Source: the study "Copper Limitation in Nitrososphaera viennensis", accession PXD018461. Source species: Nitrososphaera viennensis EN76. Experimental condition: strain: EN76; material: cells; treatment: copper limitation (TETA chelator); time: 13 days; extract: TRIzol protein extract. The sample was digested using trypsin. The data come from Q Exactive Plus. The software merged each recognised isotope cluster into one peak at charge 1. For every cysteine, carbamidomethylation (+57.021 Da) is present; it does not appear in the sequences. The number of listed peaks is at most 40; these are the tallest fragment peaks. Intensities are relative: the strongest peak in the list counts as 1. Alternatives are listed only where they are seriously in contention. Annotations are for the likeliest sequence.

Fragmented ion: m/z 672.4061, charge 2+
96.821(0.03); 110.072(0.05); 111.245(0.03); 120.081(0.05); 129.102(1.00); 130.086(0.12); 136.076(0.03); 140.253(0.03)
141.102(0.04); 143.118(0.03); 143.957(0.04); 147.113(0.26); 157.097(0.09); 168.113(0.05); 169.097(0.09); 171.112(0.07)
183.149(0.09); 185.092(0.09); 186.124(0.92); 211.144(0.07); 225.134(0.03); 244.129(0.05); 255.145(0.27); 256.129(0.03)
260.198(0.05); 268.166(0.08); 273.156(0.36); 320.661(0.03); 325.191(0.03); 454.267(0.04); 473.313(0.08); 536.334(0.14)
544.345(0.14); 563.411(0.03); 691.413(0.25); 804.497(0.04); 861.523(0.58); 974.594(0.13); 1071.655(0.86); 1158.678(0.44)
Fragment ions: 147.113 -> y1 +K; 260.198 -> y2 +L; 473.313 -> y5 +GGV; 544.345 -> y6 +A; 691.413 -> y7 +F; 804.497 -> y8 +L; 861.523 -> y9 +G; 974.594 -> y10 +L; 1071.655 -> y11 +P; 536.334 -> y11(2+); 1158.678 -> y12 +S; 186.124 -> b2 +GK; 273.156 -> b3 +S; 129.102 -> y1-H2O; 130.086 -> y1-NH3; 168.113 -> b2-H2O; 169.097 -> b2-NH3; 255.145 -> b3-H2O; 256.129 -> b3-NH3; 143.118 -> LG-CO internal; 157.097 -> GV internal; 171.112 -> LG internal; 183.149 -> PL-CO internal; 185.092 -> SP internal; 211.144 -> PL internal; 268.166 -> PLG internal; 120.081 -> imm(F)
Possible identities: {"GKSPLGLFAGGVLK": "confident, 99%"}
Mods: none
Formula: C63H106N16O16
Calculated mass: 1342.7973 Da
Error: +0.3 ppm
Explained intensity: 93%
Species: Nitrososphaera viennensis
Observed mass: 1342.798 Da
Order not shown by the fragments: G1-K2, G10-V12